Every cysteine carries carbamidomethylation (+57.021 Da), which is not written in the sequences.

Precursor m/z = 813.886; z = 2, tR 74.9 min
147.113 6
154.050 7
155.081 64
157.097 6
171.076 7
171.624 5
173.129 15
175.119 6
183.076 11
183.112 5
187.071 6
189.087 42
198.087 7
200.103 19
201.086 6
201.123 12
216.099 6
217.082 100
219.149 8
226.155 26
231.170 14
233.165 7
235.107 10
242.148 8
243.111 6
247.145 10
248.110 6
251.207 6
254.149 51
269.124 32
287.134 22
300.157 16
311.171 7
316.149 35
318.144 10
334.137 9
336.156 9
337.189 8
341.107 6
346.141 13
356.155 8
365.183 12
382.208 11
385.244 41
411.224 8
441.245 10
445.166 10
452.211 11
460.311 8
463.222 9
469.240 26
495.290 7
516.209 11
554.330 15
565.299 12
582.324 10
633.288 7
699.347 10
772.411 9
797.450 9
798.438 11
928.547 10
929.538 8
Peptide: SEVFSTFSDNQPGVL - more likely than not, 80%
Neutral mass: 1625.757 Da
Assigned peaks: 189.09 a2 | 217.08 b2 | 231.17 y2 | 254.15 PGV internal | 316.15 b3 | 318.14 FST-H2O internal | 336.16 FST internal | 382.21 QPGV internal | 385.24 y4 | 445.17 SDNQ internal | 463.22 b4 | 633.29 b6-H2O

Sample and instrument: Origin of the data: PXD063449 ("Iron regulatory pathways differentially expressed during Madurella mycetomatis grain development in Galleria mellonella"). The sample comes from Madurella mycetomatis. Recorded for this sample: strain: MM55; material: mycelia; treatment: iron limitation; time: 7 days; medium: iron-deplete yeast nitrogen base with glucose and glutamine, pH 6.5; extract: SDS lysate, FASP tryptic digest. The digesting enzyme was trypsin. Instrument and fragmentation method: Q Exactive, HCD.